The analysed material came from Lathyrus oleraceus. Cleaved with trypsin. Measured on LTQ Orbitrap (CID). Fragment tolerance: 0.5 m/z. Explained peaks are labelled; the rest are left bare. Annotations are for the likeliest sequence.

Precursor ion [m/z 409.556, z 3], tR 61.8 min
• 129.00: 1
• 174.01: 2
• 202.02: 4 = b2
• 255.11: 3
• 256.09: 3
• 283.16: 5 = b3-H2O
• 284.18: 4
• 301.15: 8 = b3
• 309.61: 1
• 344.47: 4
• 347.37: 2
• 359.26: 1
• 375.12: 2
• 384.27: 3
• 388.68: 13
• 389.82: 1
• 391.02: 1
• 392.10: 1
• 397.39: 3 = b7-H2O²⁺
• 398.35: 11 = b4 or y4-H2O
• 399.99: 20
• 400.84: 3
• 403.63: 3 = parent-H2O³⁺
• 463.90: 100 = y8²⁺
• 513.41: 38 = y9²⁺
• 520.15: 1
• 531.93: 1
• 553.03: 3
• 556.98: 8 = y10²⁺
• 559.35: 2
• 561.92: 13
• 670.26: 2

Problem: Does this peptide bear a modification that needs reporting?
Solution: No modifications to list.

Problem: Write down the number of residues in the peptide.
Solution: Residues: 11.

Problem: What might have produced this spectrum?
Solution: NSVPFEHVVAK
Chance of being right: 0.99
Alternative assignments: none close

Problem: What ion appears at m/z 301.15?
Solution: The peak at m/z 301.15 is the ion b3, which here means the first 3 residues (NSV), charge 1+.

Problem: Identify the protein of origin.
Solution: Annexin (KIW84_044884, A0A9D4XMD3, Pisum sativum), residues 285 to 295.

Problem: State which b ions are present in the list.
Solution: b2 and b3.